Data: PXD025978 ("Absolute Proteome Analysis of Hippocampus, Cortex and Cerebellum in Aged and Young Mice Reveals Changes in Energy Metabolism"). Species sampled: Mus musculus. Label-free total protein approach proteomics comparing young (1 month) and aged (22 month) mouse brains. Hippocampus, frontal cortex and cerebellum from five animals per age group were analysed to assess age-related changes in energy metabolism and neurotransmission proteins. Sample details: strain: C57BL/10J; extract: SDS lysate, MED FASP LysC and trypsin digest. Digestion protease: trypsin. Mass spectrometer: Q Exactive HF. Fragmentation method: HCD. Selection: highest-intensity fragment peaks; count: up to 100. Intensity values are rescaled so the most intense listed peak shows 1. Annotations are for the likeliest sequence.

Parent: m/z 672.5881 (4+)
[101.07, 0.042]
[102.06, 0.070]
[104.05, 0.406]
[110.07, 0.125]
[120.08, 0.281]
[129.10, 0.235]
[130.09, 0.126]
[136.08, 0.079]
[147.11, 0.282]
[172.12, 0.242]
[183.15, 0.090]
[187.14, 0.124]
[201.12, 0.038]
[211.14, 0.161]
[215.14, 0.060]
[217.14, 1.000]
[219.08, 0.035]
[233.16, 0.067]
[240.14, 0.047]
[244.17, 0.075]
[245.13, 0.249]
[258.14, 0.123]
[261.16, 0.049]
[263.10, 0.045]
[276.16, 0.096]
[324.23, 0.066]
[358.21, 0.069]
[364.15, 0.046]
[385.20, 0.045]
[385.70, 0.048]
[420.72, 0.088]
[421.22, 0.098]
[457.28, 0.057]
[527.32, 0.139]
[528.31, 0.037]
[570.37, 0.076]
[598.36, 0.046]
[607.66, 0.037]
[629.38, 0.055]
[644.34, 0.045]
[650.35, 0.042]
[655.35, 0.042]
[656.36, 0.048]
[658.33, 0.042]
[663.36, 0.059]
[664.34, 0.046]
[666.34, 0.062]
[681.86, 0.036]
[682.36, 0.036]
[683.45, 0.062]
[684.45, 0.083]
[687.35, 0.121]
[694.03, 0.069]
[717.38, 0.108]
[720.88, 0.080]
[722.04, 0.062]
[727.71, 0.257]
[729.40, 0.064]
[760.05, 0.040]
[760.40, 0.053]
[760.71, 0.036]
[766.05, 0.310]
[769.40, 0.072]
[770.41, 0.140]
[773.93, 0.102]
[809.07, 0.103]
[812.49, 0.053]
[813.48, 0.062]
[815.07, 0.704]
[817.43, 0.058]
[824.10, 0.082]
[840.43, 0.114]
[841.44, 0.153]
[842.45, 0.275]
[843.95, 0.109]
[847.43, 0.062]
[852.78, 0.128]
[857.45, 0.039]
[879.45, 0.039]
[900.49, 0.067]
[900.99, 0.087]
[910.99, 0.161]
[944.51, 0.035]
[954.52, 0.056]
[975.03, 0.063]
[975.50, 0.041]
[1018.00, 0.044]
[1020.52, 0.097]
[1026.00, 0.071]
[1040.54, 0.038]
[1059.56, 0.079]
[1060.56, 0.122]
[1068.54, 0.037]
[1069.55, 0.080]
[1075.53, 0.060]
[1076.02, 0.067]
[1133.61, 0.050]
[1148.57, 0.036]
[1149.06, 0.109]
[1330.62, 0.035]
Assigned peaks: y1 +K 147.11, y2 +E 276.16, y12++ 681.86, y13++ +A 717.38, y14++ +L 773.93, y15++ +H 842.45, y16++ +H 910.99, y16+++ 607.66, y17++ +Q 975.03, y18++ +M 1040.54, y18+++ 694.03, y19+++ +T 727.71, y20++ +D 1148.57, y20+++ 766.05, y21+++ +F 815.07, y22+++ +L 852.78, b2 +ML 245.13, y1-H2O 129.10, y1-NH3 130.09, y2-H2O 258.14, a2 217.14, int(LT-CO) 187.14, int(LT) 215.14, int(LF-CO) 233.16, int(LF) 261.16, int(FD) 263.10, int(FDT) 364.15, imm(Q) 101.07, imm(E) 102.06, imm(M) 104.05, imm(H) 110.07, imm(F) 120.08, y12++ isotope 682.36
Leading candidate: MLFDTMQHHLALNRDLTTSSVEK
ID confidence: high
PTMs: none
Molecular formula: C115H187N33O37S2
Explained intensity: 55%
Bonds covered: 13 of 22
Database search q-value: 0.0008
Protein match: Microtubule-associated protein 1B (Map1b, P14873)
Residues: 1832-1854
Cleavage: one end was not made by the enzyme
Order not shown by the fragments: L12-V21